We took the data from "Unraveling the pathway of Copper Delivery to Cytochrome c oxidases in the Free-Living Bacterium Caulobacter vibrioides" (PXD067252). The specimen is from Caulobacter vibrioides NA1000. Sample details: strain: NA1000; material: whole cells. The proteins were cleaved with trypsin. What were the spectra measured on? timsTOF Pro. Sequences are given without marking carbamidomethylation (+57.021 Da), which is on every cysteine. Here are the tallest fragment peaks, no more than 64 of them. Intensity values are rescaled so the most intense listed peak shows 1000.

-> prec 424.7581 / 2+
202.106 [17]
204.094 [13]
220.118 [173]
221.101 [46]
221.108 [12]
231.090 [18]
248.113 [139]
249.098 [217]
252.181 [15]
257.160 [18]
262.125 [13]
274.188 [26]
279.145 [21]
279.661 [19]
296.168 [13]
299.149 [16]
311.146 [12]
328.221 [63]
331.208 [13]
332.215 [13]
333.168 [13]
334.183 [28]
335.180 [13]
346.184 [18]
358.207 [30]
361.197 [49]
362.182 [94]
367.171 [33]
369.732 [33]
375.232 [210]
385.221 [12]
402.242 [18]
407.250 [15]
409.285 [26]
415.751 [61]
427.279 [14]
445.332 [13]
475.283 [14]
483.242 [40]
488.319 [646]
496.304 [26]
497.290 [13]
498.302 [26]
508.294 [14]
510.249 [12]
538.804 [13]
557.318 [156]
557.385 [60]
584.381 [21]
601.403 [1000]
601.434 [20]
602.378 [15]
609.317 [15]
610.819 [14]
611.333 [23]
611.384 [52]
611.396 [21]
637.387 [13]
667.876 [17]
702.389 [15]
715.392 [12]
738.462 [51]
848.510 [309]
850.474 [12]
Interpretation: RFGITVR (prob. 0.75) / none of these (prob. 0.25)
Measured neutral mass: 847.502 Da
Labelled peaks:
274.188	y2+
375.232	y3+
488.319	y4+
361.197	b3+
257.160	y2-NH3+
358.207	y3-NH3+
557.318	b5-H2O+
279.661	b5-NH3++
415.751	p-H2O++
848.510	p+